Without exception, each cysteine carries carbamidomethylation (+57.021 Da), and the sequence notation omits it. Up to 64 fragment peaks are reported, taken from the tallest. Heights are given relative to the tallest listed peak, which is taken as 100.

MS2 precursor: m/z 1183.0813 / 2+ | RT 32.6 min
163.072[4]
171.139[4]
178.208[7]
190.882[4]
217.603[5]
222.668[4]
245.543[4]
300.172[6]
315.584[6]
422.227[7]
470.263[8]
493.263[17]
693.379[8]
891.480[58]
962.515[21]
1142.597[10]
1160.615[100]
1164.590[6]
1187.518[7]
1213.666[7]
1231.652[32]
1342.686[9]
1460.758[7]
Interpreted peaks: y4 422.227, y5 +A 493.263, y7 +SL 693.379, y9 +PT 891.480, y10 +A 962.515, y12 +PT 1160.615, y13 +A 1231.652, y15 +TQ 1460.758, b2 +IW 300.172, y12-H2O 1142.597, y14-NH3 1342.686, int PTSLA 470.263
Interpretation: IWGGTSSTDTQAPTAPTSLASTSK, 90%
Modifications: none
Chemical formula: C100H161N27O39
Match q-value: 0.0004
Protein match: Endonuclease I (Fjoh_4723, A5FAQ0)
Precursor neutral mass: 2364.148 Da
Cleavage: one end was not made by the enzyme
Order taken from the database: I1-W2, G3-D9, T10-Q11, P13-T14, P16-T17, S18-L19, S21-K24

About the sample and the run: Source organism: Flavobacterium johnsoniae UW101. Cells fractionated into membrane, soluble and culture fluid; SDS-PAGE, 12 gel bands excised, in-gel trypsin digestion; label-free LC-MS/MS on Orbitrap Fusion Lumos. Enzyme: trypsin. The spectra were recorded on Orbitrap Fusion Lumos.